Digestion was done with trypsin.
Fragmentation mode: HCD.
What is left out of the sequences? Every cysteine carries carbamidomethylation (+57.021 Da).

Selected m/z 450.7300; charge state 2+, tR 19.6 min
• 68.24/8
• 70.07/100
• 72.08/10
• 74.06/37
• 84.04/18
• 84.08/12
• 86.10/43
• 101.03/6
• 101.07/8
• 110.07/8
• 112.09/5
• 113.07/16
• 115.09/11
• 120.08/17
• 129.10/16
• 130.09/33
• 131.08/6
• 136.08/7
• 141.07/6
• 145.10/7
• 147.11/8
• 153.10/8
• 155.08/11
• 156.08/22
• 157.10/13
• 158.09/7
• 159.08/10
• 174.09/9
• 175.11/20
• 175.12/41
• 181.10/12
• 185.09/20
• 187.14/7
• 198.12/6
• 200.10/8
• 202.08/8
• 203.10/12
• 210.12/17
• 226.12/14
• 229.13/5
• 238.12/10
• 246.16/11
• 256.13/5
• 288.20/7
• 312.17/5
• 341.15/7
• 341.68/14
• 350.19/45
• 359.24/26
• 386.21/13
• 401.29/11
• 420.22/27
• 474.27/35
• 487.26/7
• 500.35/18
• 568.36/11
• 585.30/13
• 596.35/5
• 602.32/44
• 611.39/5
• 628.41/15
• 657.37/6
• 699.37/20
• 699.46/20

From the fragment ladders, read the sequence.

With a charge of 2+, the precursor at m/z 450.7300 amounts to 899.445 Da as a neutral molecule.

Here is the y series, read from the C-terminus and starting from water plus a proton (19.018):
y1 175.12: +156.10 = R
y2 246.16: +71.04 = A
y3 359.24: +113.08 = L/I
y4 474.27: +115.03 = D
y5 602.32: +128.05 = Q
y6 699.37: +97.05 = P
Last y ion to whole peptide (MH+): 201.08 = a gap consistent with N + S

b series, read from the N-terminus, beginning at a proton (1.007):
b1 101.03: +100.02 = G with the terminal +43.01
b2 202.08: +101.05 = T

The match is [Carbamyl]-GTPQDLAR (calculated mass 899.446 Da). The ladders do not distinguish L from I.

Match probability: 99%
Peak assignments: {"70.07": "imm P", "74.06": "imm T", "84.04": "imm Q-NH3", "86.10": "imm L/I", "101.03": "b1", "101.07": "imm Q", "112.09": "imm R-NH3", "158.09": "y1-NH3", "174.09": "a2", "175.12": "y1", "198.12": "internal-PQ-CO", "202.08": "b2", "226.12": "internal-PQ", "229.13": "y2-NH3", "246.16": "y2", "341.15": "internal-PQD", "341.68": "y6-NH3++", "350.19": "y6++", "359.24": "y3", "474.27": "y4", "585.30": "y5-NH3", "602.32": "y5", "699.37": "y6"}